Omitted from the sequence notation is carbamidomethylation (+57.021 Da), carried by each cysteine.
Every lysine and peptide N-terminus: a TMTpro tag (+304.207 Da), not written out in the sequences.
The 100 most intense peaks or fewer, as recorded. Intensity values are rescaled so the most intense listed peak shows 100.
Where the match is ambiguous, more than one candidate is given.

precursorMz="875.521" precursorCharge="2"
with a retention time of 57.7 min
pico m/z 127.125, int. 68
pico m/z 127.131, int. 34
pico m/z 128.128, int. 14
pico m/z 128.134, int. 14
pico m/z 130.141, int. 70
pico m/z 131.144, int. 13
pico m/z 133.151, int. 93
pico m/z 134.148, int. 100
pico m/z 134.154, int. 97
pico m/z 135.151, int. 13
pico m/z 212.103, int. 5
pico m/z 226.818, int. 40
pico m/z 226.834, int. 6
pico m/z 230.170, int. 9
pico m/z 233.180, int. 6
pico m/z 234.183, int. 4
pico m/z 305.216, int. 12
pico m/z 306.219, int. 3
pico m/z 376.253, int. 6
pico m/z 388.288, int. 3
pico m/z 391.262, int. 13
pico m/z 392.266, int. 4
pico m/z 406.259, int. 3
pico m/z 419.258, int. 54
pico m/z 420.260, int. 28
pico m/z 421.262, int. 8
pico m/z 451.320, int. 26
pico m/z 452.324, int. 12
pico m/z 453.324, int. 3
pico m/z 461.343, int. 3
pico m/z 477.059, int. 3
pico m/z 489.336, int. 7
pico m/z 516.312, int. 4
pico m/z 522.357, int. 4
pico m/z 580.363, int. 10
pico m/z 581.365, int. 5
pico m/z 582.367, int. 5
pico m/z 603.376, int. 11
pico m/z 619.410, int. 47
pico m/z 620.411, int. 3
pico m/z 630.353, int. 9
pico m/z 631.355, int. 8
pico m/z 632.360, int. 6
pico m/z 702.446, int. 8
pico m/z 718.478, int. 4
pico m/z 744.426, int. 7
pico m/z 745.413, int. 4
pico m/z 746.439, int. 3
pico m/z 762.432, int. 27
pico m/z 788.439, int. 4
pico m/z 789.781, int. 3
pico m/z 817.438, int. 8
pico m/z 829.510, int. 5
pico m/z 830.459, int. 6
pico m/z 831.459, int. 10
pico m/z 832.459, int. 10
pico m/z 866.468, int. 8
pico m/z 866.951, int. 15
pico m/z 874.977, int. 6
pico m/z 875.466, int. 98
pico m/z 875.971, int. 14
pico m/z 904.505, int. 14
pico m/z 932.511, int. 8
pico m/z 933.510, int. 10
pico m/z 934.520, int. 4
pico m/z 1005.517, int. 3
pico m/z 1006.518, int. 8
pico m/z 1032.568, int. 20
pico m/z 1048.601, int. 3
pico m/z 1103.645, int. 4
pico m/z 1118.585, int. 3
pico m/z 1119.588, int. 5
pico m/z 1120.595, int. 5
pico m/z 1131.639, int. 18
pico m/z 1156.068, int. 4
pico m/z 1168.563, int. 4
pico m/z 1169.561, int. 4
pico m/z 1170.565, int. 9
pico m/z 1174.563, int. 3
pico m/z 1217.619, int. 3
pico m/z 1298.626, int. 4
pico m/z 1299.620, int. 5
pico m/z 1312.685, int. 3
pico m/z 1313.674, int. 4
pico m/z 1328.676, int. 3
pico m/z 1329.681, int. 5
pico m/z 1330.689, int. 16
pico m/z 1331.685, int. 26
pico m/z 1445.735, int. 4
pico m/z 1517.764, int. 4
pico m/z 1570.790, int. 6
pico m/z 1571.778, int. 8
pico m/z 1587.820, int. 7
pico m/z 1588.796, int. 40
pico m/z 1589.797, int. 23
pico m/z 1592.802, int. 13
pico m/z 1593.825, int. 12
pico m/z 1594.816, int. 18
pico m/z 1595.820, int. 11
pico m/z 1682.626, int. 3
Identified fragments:
tag reporter	134.148
tag reporter	134.154
tag reporter	133.151
tag reporter	130.141
tag reporter	127.125
y3	619.410
tag reporter	127.131
y1	451.320
b7	1032.568
b8	1131.639
tag reporter	128.128
tag reporter	128.134
b6	904.505
tag reporter	131.144
tag reporter	135.151
y1 isotope	452.324
whole tag	305.216
b3	603.376
b4	702.446
b2	489.336
b1	376.253
y5-NH3	829.510
y4	718.478
a8	1103.645
y2	522.357
y1 2nd isotope	453.324
whole tag isotope	306.219
y3 isotope	620.411
y7	1048.601
a2	461.343
Peptide: AINVSDQVPAK [confident]
Molecular formula: C65[13C]14H134N16[15N]4O23 | Intensity explained: 50% | Backbone bonds with an ion: 9 of 10 | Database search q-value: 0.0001 | Observed mass: 1749.027 Da | Order not shown by the fragments: S5-D6

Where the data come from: Enzyme used for proteolysis: trypsin. The data come from Orbitrap Fusion Lumos.